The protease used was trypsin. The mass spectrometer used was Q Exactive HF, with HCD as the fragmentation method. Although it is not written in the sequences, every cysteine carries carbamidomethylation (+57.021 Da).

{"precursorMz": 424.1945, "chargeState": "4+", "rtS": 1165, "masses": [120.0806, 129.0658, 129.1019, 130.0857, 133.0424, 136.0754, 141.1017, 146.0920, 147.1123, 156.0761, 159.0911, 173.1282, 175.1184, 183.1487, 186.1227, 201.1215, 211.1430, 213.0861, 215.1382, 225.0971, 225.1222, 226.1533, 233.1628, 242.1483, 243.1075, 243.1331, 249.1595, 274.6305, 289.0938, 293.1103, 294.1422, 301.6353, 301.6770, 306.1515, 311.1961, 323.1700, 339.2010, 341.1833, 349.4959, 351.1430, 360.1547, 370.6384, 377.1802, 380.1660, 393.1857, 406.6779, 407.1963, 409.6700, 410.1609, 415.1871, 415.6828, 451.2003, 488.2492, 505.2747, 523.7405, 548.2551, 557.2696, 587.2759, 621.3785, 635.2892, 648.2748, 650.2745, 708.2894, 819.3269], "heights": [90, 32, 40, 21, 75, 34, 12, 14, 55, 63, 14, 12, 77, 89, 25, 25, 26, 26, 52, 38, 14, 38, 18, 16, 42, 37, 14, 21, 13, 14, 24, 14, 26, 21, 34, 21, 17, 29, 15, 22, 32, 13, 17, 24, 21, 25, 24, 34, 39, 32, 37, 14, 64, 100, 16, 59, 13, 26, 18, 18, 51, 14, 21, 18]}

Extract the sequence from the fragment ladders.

Charge 4+ and m/z 424.1945 put the neutral mass of the precursor at 1692.749 Da.

y series, C-terminal residue first, counted from water plus a proton (19.018):
y1 156.0761: +137.0583 = H
y2 243.1075: +87.0314 = S
y3 380.1660: +137.0585 = H
y4 451.2003: +71.0343 = A
y5 548.2551: +97.0548 = P
y6 708.2894: +160.0343 = C(+57.02)
What remains between the final y ion and the whole peptide (MH+)? 985.47 = residues left unassigned

b ladder (N-terminus first), start = proton (1.007):
b2 226.1533: +225.1460 = a gap consistent with K + P
b3 341.1833: +115.0300 = D
b4 488.2492: +147.0659 = F
b5 648.2748: +160.0256 = C(+57.02)

From b 648.2748, y 708.2894 and the neutral mass: 338.20 = residues left unassigned

The steps fix (225.1460 Da)DFC(338.20 Da)CPAHSH, where a mass stands for residues that they leave open.

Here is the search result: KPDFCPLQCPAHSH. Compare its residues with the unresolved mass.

KP accounts for the 225.1460 gap (calc. 225.148).
PLQ accounts for the 338.20 gap (calc. 338.195).
Its calculated mass is 1692.750 Da, and the precursor gives 1692.749.

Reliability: 99%
Assigned peaks: 120.0806 imm(F) | 133.0424 imm(C(cam)) | 156.0761 y1 | 225.0971 y2-H2O | 226.1533 b2 | 243.1075 y2 | 274.6305 y5++ | 323.1700 b3-H2O | 339.2010 int PLQ | 341.1833 b3 | 349.4959 y9+++ | 360.1547 int PDF | 380.1660 y3 | 393.1857 int PAHS | 409.6700 y7-H2O++ | 410.1609 y7-NH3++ | 451.2003 y4 | 488.2492 b4 | 523.7405 y9++ | 548.2551 y5 | 648.2748 b5 | 708.2894 y6 | 819.3269 y7-NH3